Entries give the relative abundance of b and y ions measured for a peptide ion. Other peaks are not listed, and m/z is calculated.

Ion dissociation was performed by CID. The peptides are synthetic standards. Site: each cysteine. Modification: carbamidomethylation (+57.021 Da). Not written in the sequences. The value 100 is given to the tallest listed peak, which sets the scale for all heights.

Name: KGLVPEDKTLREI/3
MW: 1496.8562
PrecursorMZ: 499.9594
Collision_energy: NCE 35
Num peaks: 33
150.108 1 b3++
186.124 1 b2+
209.126 3 y3++
248.168 1 b5++
261.145 2 y2+
265.668 1 y4++
299.208 1 b3+
312.689 1 b6++
316.192 4 y5++
370.203 2 b7++
380.240 25 y6++
398.276 17 b4+
417.246 9 y3+
434.250 6 b8++
484.774 3 b9++
495.329 1 b5+
502.275 1 y8++
530.330 21 y4+
550.801 41 y9++
600.335 9 y10++
624.372 37 b6+
631.377 47 y5+
656.877 11 y11++
685.388 100 y12++
739.398 34 b7+
759.472 4 y6+
867.493 9 b8+
874.499 3 y7+
968.541 1 b9+
1003.542 1 y8+
1081.625 1 b10+
1100.595 7 y9+
1199.663 1 y10+

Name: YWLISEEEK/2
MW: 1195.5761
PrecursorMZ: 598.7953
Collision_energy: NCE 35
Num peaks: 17
276.155 1 y2+
311.140 1 y5++
350.150 54 b2+
405.198 1 y3+
424.224 1 y7++
463.234 24 b3+
517.264 2 y8++
534.241 5 y4+
576.318 11 b4+
621.273 39 y5+
663.350 1 b5+
734.357 45 y6+
792.393 1 b6+
847.441 100 y7+
921.435 1 b7+
1033.520 3 y8+
1050.478 1 b8+

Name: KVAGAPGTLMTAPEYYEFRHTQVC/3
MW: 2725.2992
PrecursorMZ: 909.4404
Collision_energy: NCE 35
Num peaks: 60
278.117 1 y2+
291.174 1 b7++
299.208 1 b3+
356.229 1 b4+
398.240 1 b9++
406.175 1 y3+
427.266 12 b5+
463.760 1 b10++
474.229 1 y7++
507.223 2 y4+
514.284 1 b11++
524.319 1 b6+
549.802 1 b12++
581.341 3 b7+
598.329 1 b13++
620.282 1 y9++
644.282 3 y5+
682.388 2 b8+
701.814 4 y10++
744.382 1 b15++
766.335 1 y11++
795.472 4 b9+
800.383 5 y6+
814.862 17 y12++
825.913 1 b16++
850.380 39 y13++
890.435 1 b17++
900.904 1 y14++
926.513 2 b10+
947.452 6 y7+
966.424 6 y15++
1022.966 4 y16++
1027.560 2 b11+
1042.020 9 b19++
1073.490 2 y17++
1076.494 6 y8+
1098.598 13 b12+
1102.001 3 y18++
1110.549 12 b20++
1150.527 100 y19++
1161.073 16 b21++
1186.046 5 y20++
1195.650 1 b13+
1214.557 11 y21++
1225.102 6 b22++
1239.557 6 y9+
1250.075 38 y22++
1274.636 7 b23++
1299.609 14 y23++
1324.693 2 b14+
1402.621 2 y10+
1487.756 1 b15+
1531.663 1 y11+
1628.716 10 y12+
1650.820 1 b16+
1699.753 2 y13+
1779.862 1 b17+
1800.801 1 y14+
1926.931 1 b18+
1931.841 1 y15+